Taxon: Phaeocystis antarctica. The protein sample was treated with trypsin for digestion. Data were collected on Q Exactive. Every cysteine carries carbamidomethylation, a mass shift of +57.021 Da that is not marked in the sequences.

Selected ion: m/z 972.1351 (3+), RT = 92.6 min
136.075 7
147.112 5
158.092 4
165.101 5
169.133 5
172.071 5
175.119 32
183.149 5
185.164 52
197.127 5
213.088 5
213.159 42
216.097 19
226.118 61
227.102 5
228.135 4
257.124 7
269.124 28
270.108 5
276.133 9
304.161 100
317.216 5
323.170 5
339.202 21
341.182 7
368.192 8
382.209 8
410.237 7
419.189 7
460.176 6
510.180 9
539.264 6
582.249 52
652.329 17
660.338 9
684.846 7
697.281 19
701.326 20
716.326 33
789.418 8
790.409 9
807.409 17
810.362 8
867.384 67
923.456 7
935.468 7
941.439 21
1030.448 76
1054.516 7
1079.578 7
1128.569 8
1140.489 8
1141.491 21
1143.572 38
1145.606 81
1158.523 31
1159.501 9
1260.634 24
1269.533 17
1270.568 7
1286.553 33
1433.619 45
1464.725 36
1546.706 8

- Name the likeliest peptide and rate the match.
  1) VLSQPDKDM[+15.9949]LPQIFQQYGLDYDER, almost certain, 99%

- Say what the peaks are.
  136.08 (immonium Y); 158.09 (y1-NH3); 175.12 (y1); 185.16 (a2); 213.09 (internal PD); 213.16 (b2); 216.10 (internal SQ); 226.12 (internal QP); 257.12 (internal QQ); 276.13 (internal FQ); 304.16 (y2); 339.20 (internal LPQ); 341.18 (internal PDK); 410.24 (b4-H2O); 419.19 (y3); 582.25 (y4); 684.85 (b12^2+); 697.28 (y5); 716.33 (internal PDKDM[+15.9949]L); 810.36 (y6); 867.38 (y7); 1030.45 (y8); 1079.58 (b10-CH4SO); 1140.49 (y9-H2O); 1141.49 (y9-NH3); 1143.57 (b10); 1269.53 (y10-NH3); 1286.55 (y10); 1433.62 (y11); 1464.73 (b13-NH3); 1546.71 (y12)

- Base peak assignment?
  m/z 304.161 = y2; the last 2 residues (ER), charge 1+.

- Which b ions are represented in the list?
  b2, b10 and b12.